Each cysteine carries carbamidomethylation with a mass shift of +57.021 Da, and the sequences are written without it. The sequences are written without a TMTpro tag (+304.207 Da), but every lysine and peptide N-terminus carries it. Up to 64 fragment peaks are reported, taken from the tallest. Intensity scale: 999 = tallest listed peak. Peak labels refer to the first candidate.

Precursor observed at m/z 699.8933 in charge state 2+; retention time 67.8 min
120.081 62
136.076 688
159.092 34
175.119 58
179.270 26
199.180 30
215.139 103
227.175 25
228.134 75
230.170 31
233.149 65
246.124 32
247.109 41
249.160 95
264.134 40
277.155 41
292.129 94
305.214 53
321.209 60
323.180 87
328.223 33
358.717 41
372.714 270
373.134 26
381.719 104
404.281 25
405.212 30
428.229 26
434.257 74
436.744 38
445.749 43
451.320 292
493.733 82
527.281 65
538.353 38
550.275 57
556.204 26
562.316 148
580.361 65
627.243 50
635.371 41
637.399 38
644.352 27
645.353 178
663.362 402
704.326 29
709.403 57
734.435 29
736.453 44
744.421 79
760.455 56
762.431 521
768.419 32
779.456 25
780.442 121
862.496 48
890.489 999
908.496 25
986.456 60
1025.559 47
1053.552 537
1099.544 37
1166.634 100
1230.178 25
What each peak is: y2 = 233.149 | b1 = 434.257 | b2 = 562.316 | b3 = 663.362 | b4 = 762.431 | b5 = 890.489 | b6 = 1053.552 | b7 = 1166.634 | y2-H2O = 215.139 | y3-H2O = 328.223 | b3-H2O = 645.353 | b4-H2O = 744.421 | a3 = 635.371 | a4 = 734.435 | a5 = 862.496 | a6 = 1025.559 | int(IL-CO) = 199.180 | int(IL) = 227.175 | int(VQ) = 228.134 | int(YI-CO) = 249.160 | int(QY-CO) = 264.134 | int(YI) = 277.155 | int(QY) = 292.129 | int(QYI) = 405.212 | immonium Y = 136.076 | tag ion = 305.214
Proposed peptide: EQTVQYILT
Confidence: 99%
Next best: none in contention
Formula: C57[13C]7H104N12[15N]2O20; Monoisotopic mass: 1397.7727 Da; Explained intensity: 67%; Backbone bonds with an ion: 7 of 8; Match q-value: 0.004; Organism: Mus musculus

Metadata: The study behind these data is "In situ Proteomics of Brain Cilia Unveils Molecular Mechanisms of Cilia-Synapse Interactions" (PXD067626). The biological source of the sample is Mus musculus. Sample details: extract: streptavidin-enriched biotinylated proteins; fraction: fraction 3. Digestion of the proteins employed trypsin. Fragmentation by HCD.